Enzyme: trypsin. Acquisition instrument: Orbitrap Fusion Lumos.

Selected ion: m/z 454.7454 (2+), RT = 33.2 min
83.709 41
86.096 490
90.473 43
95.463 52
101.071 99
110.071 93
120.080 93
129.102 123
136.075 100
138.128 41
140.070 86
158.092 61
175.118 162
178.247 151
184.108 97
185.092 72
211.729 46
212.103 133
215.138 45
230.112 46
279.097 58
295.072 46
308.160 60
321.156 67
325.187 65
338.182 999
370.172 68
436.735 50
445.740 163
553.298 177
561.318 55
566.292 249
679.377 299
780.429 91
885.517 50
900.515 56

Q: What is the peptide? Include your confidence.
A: QTLLDYR, probability 0.99

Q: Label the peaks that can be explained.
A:
175.118,y1 +R
338.182,y2 +Y
566.292,y4 +LD
679.377,y5 +L
780.429,y6 +T
230.112,b2 +QT
158.092,y1-17
321.156,y2-17
212.103,b2-18
325.187,b3-18
553.298,b5-18
101.071,a1
445.740,precursor-18^2
215.138,int(TL)
279.097,int(DY)
86.096,imm(L/I)
136.075,imm(Y)

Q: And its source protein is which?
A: CMP deaminase (CTI16_05630, A0A2A6EMF5), residues 6 to 12 (not unique: other genes encoding it, 6).

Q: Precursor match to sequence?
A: The theoretical m/z is 454.7454, which gives an error of -0.1 ppm.

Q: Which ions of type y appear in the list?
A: y1, y2, y4, y5 and y6.

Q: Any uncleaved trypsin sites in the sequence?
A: The peptide contains none.